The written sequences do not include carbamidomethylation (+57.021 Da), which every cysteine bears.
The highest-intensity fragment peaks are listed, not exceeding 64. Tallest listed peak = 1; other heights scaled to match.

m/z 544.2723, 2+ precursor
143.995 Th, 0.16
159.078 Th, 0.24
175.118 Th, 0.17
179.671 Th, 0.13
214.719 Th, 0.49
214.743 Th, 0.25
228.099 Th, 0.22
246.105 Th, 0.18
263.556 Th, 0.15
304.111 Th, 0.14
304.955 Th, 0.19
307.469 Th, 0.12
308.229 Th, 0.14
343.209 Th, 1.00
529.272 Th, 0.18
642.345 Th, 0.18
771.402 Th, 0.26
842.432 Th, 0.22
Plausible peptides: {"TGSAELADPAR": "99%"}
Modified residues: none
Formula: C44H74N14O18
Monoisotopic mass: 1086.5306 Da
Precursor error: -0.5 ppm
Bond coverage: 7 of 10
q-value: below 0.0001
Precursor neutral mass: 1086.530 Da
Order not fixed by the main ion series: T1-G2, A7-D8, P9-A10
Fragment matches: 175.118 -> y1, 343.209 -> y3, 529.272 -> y5, 642.345 -> y6, 771.402 -> y7, 842.432 -> y8, 159.078 -> b2, 246.105 -> b3, 228.099 -> b3-18

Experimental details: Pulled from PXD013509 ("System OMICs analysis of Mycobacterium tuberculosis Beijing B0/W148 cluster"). The sample was obtained from Mycobacterium tuberculosis. Recorded for this sample: material: cells; medium: Middlebrook 7H9 with OADC; extract: whole-cell lysate, in-gel trypsin digest. The protease here was trypsin. Spectra were acquired on Q Exactive.